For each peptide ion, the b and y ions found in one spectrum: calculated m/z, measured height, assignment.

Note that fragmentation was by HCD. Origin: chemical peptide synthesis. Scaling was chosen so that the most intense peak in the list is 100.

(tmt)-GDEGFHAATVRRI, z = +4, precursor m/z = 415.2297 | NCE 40
288.20 11 y2
308.52 30 y8+++
322.71 3 y5++
358.23 15 y6++
393.75 84 y7++
402.22 80 b2
436.71 9 b6++
462.28 36 y8++
472.23 4 b7++
531.26 80 b3
535.81 4 y9++
564.33 8 y10++
588.28 100 b4
644.42 1 y5
715.46 4 y6
735.35 24 b5
786.49 4 y7

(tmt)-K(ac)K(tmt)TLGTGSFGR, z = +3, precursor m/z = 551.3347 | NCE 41
175.12 100 y1
232.14 18 y2
379.21 15 y3
379.27 34 b2++
400.28 60 b1
429.79 51 b3++
448.24 3 y9++
466.24 8 y4
486.34 37 b4++
514.85 30 b5++
523.26 25 y5
565.37 31 b6++
593.88 55 b7++
624.31 17 y6
626.86 31 y10++
637.40 58 b8++
681.33 57 y7
710.93 8 b9++
739.44 29 b10++
794.42 26 y8
895.46 30 y9
1252.72 4 y10

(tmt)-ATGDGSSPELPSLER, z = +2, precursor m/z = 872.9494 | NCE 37
175.12 91 y1
301.21 64 b1
304.16 9 y2
402.26 26 b2
417.25 7 y3
459.28 11 b3
504.28 6 y4
574.30 100 b4
601.33 54 y5
631.32 15 b5
714.41 69 y6
718.36 29 b6
805.39 55 b7
843.46 3 y7
902.44 2 b8
940.51 33 y8
1027.54 12 y9
1031.48 64 b9
1114.57 7 y10
1144.57 26 b10
1171.60 85 y11
1286.62 5 y12
1328.65 2 b12
1343.64 14 y13
1444.69 21 y14
1570.78 10 b14

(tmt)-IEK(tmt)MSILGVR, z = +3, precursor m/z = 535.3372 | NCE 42
175.12 100 y1
274.19 4 y2
331.21 10 y3
343.25 20 b1
415.28 18 b3++
444.29 18 y4
472.30 17 b2
480.80 21 b4++
524.32 98 b5++
557.38 9 y5
566.86 60 y8++
580.86 63 b6++
631.38 25 y9++
637.40 31 b7++
644.41 17 y6
665.91 47 b8++
715.45 16 b9++
775.45 13 y7
1047.63 2 b5
1261.75 1 y9

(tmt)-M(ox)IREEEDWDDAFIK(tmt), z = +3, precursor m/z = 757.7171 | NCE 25
318.72 3 y3++
323.70 2 b3++
376.28 36 y1
377.21 2 b1
388.22 2 b4++
452.74 7 b5++
489.36 29 y2
490.29 1 b2
517.26 9 b6++
574.78 100 b7++
636.43 23 y3
667.82 9 b8++
707.47 57 y4
725.33 56 b9++
782.84 88 b10++
818.36 32 b11++
822.49 38 y5
891.43 3 y12++
891.90 33 b12++
937.52 10 y6
947.97 4 y13++
948.44 21 b13++
1123.60 46 y7
1148.55 2 b7
1238.63 5 y8
1367.67 2 y9

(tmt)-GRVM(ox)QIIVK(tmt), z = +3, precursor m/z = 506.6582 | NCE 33
222.15 10 b2++
238.18 2 y2++
271.68 4 b3++
294.72 2 y3++
345.20 22 b4++
376.28 57 y1
409.23 12 b5++
465.77 18 b6++
475.34 100 y2
522.32 20 b7++
571.85 10 b8++
588.43 75 y3
701.51 16 y4
829.57 4 y5
1043.62 3 b7
1142.69 2 b8

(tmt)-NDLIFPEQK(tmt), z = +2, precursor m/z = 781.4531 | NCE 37
344.21 14 b1
365.72 1 y4++
376.28 24 y1
459.24 100 b2
504.33 24 y2
572.32 72 b3
633.38 7 y3
685.41 62 b4
730.43 84 y4
832.48 34 b5
877.50 39 y5
990.58 9 y6
1058.57 4 b7
1103.67 8 y7
1186.63 2 b8
1218.69 3 y8

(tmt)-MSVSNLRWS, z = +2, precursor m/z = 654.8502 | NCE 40
106.05 4 y1
292.13 16 y2
361.21 42 b1
448.24 55 b2
509.29 87 b7++
547.31 54 b3
561.31 11 y4
602.33 5 b8++
634.34 48 b4
675.36 8 y5
748.39 100 b5
762.39 15 y6
861.46 54 y7
948.49 34 y8

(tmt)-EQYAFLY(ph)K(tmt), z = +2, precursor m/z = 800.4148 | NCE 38
359.21 100 b1
376.28 73 y1
487.27 96 b2
619.31 50 y2
650.33 73 b3
721.37 87 b4
732.39 48 y3
868.44 66 b5
879.46 51 y4
950.49 37 y5
981.52 36 b6
1113.56 19 y6
1241.62 2 y7

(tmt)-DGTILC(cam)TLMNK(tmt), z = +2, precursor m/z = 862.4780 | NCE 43
345.20 50 b1
376.28 50 y1
402.22 18 b2
490.32 34 y2
503.27 100 b3
616.35 75 b4
621.36 30 y3
729.43 48 b5
734.44 14 y4
835.49 17 y5
889.47 21 b6
990.51 17 b7
995.52 16 y6
1103.60 11 b8
1108.61 14 y7

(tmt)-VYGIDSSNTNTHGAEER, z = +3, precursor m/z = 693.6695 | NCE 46
175.12 62 y1
304.16 45 y2
329.24 58 b1
349.66 9 y6++
433.20 5 y3
492.30 34 b2
504.24 9 y4
549.32 100 b3
561.26 60 y5
662.41 28 b4
698.32 24 y6
777.43 63 b5
799.37 9 y7
864.47 12 b6
913.41 6 y8
951.50 6 b7
1014.46 3 y9
1065.54 4 b8
1128.50 2 y10

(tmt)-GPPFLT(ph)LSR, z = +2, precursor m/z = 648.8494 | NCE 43
175.12 89 y1
262.15 20 y2
287.19 100 b1
375.24 28 y3
384.24 39 b2
628.37 95 b4
741.45 18 b5

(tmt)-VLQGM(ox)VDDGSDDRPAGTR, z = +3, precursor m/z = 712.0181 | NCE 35
175.12 24 y1
251.14 4 y5++
276.17 2 y2
329.19 75 y6++
329.24 35 b1
333.19 5 y3
386.71 81 y7++
404.23 3 y4
442.32 28 b2
444.22 6 y8++
487.74 2 y9++
501.28 54 y5
516.25 100 y10++
570.38 23 b3
573.76 49 y11++
627.40 32 b4
631.27 3 y12++
657.38 10 y6
680.81 6 y13++
772.41 8 y7
774.44 7 b5
873.51 2 b6
903.41 3 y17++
980.47 1 b17++
988.53 4 b7
1031.49 6 y10
1103.56 4 b8
1146.51 3 y11
1362.64 3 b11
1477.67 1 b12